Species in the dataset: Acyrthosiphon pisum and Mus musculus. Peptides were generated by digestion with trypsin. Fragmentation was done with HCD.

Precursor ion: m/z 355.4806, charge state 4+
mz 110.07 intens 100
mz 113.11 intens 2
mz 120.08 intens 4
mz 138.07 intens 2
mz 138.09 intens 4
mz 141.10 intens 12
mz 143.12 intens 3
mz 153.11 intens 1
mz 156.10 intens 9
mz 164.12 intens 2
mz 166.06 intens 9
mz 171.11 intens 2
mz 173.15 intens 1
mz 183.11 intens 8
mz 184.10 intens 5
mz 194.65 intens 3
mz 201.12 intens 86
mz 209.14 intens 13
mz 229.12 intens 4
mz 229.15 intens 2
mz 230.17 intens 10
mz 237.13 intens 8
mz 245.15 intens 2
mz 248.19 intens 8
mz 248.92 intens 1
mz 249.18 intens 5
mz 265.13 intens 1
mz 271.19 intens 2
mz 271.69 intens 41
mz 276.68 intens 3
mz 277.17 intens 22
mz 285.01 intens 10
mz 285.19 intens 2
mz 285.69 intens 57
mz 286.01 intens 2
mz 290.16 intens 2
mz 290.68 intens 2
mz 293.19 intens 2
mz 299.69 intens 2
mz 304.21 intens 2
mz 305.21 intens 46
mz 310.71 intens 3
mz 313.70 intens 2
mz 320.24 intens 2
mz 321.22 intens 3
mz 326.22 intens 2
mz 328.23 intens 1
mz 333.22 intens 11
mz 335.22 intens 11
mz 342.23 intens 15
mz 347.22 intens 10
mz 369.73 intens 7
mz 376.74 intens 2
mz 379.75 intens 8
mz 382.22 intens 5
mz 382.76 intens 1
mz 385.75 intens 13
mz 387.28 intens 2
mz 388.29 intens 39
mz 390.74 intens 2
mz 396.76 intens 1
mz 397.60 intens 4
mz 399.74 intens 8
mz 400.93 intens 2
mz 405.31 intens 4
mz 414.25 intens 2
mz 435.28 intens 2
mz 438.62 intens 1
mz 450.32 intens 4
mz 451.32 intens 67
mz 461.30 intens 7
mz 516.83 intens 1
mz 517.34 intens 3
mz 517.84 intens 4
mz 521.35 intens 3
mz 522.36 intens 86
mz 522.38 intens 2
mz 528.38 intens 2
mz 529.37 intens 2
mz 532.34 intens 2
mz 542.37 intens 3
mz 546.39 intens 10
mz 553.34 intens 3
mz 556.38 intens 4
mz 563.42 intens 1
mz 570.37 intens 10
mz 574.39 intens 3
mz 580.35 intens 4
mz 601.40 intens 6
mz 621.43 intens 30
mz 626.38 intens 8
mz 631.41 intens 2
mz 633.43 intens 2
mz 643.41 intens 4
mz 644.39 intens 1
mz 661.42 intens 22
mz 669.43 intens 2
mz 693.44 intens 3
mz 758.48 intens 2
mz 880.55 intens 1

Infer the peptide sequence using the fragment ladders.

Neutral mass 1417.893 Da (precursor m/z 355.4806, 4+).

The y ladder begins at 19.018 (water plus a proton) and is read from the C-terminus:
y1 451.32: +432.30 = K(+304.21)
y2 522.36: +71.04 = A
y3 621.43: +99.07 = V
y4 758.48: +137.05 = H
The last y ion falls 660.42 short of MH+, which corresponds to a stretch that the mass alone does not identify

b ladder from the N-terminus, baseline proton = 1.007:
b2 229.12: +228.11 = a gap that may be D + L/I, or E + V, or M + P (this step gives no order)
b3 661.42: +432.30 = K(+304.21)

These steps get as far as [228.11]K(+304.21)HVAK(+304.21), leaving the gaps open.

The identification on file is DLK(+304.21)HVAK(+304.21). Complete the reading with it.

- DL: calculated 228.111, observed 228.11
The peptide's calculated mass is 1417.890 Da.

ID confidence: almost certain
Explained peaks:
* 110.07 = immonium H
* 143.12 = int. VA-CO
* 171.11 = int. VA
* 201.12 = a2
* 209.14 = int. HV-CO
* 229.12 = b2
* 237.13 = int. HV
* 305.21 = tag ion
* 379.75 = y4²⁺
* 390.74 = b4-H2O²⁺
* 397.60 = y5³⁺
* 399.74 = b4²⁺
* 451.32 = y1
* 522.36 = y2
* 542.37 = int. K(+304.21)H-CO
* 546.39 = int. LK(+304.21)
* 570.37 = int. K(+304.21)H
* 621.43 = y3
* 633.43 = a3
* 643.41 = b3-H2O
* 644.39 = b3-NH3
* 661.42 = b3
* 669.43 = int. K(+304.21)HV
* 758.48 = y4